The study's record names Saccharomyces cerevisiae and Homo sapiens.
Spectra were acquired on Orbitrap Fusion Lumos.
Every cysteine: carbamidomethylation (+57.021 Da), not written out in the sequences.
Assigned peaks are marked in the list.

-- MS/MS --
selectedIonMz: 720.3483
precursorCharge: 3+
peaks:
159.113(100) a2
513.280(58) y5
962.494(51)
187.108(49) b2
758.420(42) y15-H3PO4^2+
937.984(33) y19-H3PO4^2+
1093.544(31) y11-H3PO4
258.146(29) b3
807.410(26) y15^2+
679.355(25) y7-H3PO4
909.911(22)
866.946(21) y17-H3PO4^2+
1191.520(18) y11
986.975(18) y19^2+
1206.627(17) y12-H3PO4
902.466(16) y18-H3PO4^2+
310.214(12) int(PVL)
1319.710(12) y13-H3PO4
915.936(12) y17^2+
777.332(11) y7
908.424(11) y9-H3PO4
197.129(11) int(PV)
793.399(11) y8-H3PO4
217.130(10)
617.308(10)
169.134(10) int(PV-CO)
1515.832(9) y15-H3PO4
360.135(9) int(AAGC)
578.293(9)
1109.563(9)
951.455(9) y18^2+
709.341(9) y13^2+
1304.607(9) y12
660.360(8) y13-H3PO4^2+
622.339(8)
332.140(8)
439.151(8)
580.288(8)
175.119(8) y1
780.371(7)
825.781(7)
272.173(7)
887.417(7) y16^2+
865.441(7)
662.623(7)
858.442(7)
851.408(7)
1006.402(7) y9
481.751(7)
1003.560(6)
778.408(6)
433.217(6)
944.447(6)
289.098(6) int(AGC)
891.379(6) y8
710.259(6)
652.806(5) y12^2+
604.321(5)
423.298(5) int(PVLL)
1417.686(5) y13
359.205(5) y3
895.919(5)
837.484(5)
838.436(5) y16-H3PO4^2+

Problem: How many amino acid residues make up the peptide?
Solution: Residues: 21.

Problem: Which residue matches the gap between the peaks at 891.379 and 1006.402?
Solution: A gap of 115.023 fits aspartate (D), residue mass 115.027.

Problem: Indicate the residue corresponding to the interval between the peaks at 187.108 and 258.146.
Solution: Measured gap 71.038 versus residue mass 71.037: a match to alanine (A).

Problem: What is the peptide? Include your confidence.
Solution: SVAAGCPVLLGKDNPS(ph)PGPSR (99%)

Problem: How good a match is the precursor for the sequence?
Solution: Theory gives m/z 720.3487; the error is then -0.5 ppm.

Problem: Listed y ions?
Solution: y1, y3, y5, y7, y8, y9, y11, y12, y13, y15, y16, y17, y18 and y19.

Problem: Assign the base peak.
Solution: At m/z 159.113 the ion is a2, which denotes the first 2 residues (SV), charge 1+, minus CO.